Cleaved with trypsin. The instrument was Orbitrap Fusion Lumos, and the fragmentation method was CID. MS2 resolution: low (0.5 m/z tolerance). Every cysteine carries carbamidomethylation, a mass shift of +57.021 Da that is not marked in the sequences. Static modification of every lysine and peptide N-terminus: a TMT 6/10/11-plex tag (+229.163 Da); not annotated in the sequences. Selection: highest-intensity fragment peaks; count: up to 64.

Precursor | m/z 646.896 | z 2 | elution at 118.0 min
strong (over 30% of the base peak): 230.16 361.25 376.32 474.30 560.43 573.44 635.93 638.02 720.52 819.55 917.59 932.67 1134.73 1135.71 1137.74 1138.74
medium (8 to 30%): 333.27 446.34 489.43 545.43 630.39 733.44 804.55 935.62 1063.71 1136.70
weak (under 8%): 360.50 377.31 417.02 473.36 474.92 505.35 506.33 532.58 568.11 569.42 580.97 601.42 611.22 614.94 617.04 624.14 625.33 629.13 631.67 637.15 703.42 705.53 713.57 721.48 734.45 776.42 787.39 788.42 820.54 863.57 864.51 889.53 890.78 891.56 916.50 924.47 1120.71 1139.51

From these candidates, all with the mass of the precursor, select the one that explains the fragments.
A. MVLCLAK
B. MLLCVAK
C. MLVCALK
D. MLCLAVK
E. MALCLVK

Candidate C, MLVCALK. In terms of matched b and y ions, the counts are 10 for A, 6 for B, 13 for C, 7 for D and 7 for E.

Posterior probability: 0.99
Interpreted peaks: a1 = 333.27, b1 = 361.25, y1 = 376.32, y1 13C = 377.31, a2 = 446.34, b2 = 474.30, y2 = 489.43, a3 = 545.43, y3 = 560.43, b3 = 573.44, precursor-H2O(2+) = 638.02, y4-NH3 = 703.42, y4 = 720.52, y4 13C = 721.48, b4 = 733.44, b4 13C = 734.45, b5 = 804.55, y5 = 819.55, y5 13C = 820.54, b6 = 917.59, y6 = 932.67